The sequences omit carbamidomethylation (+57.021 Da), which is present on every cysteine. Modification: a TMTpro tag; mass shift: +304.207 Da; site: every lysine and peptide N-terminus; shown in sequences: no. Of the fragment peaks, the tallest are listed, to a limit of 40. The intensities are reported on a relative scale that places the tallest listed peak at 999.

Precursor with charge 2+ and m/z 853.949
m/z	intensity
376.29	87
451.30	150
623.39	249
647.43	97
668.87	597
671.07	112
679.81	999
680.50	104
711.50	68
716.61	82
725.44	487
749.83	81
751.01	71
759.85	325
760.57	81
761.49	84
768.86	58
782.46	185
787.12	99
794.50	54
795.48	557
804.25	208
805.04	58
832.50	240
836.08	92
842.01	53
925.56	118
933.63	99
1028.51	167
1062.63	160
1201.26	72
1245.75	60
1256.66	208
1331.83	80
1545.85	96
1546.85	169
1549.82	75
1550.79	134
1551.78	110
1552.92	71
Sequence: AYQDMDIDK
How sure: 99%
Lower-ranked matches: -
Modifications: only the fixed ones | Organism: Homo sapiens | Measured neutral mass: 1705.883 Da | Order not shown by the fragments: Y2-D4, I7-D8
Ion assignments:
376.29	87	b1
451.30	150	y1
623.39	249	?
647.43	97	?
668.87	597	?
671.07	112	?
679.81	999	?
680.50	104	?
711.50	68	?
716.61	82	?
725.44	487	?
749.83	81	?
751.01	71	?
759.85	325	?
760.57	81	?
761.49	84	?
768.86	58	?
782.46	185	b4
787.12	99	?
794.50	54	y4
795.48	557	?
804.25	208	?
805.04	58	?
832.50	240	?
836.08	92	?
842.01	53	?
925.56	118	y5
933.63	99	?
1028.51	167	b6
1062.63	160	?
1201.26	72	?
1245.75	60	?
1256.66	208	b8
1331.83	80	y8
1545.85	96	?
1546.85	169	?
1549.82	75	?
1550.79	134	?
1551.78	110	?
1552.92	71	?

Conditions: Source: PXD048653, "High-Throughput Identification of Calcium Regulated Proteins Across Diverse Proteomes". This one is from Homo sapiens. Proteome integral solubility alteration (PISA) thermal stability assays were used to find proteins whose thermostability changes with calcium, across human cell lysate, yeast lysate and mouse mitochondria. In these runs, HEK293T lysates treated with EGTA, calcium, magnesium or calcium plus magnesium were heated over a 42-62 °C gradient, and the soluble fractions were TMTpro-multiplexed and fractionated. Experimental condition: strain: HEK293T; material: cell lysate, soluble fraction after heating; treatment: thermal gradient 42-62 °C (PISA); fraction: 2. The peptides come from proteins digested with trypsin. Mass spectrometer Orbitrap Eclipse, fragmentation CID. Low-resolution MS/MS; allow 0.5 m/z on fragment masses.